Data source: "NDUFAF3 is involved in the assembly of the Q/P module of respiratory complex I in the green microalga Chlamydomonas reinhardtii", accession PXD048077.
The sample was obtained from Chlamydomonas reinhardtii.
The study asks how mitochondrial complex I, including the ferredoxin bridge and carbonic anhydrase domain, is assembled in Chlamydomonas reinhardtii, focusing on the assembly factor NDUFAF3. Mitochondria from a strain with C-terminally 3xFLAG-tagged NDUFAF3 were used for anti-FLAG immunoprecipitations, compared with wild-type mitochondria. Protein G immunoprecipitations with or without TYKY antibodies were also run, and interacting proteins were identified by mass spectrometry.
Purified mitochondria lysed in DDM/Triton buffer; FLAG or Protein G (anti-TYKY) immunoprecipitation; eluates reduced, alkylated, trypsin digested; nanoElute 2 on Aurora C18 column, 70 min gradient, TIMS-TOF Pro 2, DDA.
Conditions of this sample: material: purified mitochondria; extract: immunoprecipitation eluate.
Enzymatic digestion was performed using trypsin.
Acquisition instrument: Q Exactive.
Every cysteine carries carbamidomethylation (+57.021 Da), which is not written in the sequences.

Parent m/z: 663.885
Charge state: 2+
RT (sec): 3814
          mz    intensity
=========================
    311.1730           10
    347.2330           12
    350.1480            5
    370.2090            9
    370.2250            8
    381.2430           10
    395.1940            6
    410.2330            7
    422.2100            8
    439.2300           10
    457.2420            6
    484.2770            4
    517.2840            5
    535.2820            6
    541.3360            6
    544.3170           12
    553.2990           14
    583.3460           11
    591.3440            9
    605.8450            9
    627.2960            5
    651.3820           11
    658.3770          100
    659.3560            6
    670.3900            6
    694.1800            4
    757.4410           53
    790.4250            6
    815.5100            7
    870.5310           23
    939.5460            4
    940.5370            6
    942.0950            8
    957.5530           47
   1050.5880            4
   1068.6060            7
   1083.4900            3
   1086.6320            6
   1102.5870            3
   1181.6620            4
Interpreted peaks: y3 +SLK 347.23, y6 +PDV 658.38, y7 +V 757.44, y8 +L 870.53, y9 +S 957.55, b4 370.21, b5 +S 457.24, y7-H2O²⁺ 370.23, y9-H2O 939.55, y9-NH3 940.54, y10-NH3 1068.61, y11-NH3²⁺ 591.34, b5-H2O 439.23, b6-NH3 553.30, b7-H2O 651.38
Candidate: GALQSLVPDVSLK
Probability: 90%
Not ruled out: nothing close
Chemical formula: C59H103N15O19
Share of listed intensity explained: 66%
Cleavages seen: 5 of 12
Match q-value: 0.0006
Species: Chlamydomonas reinhardtii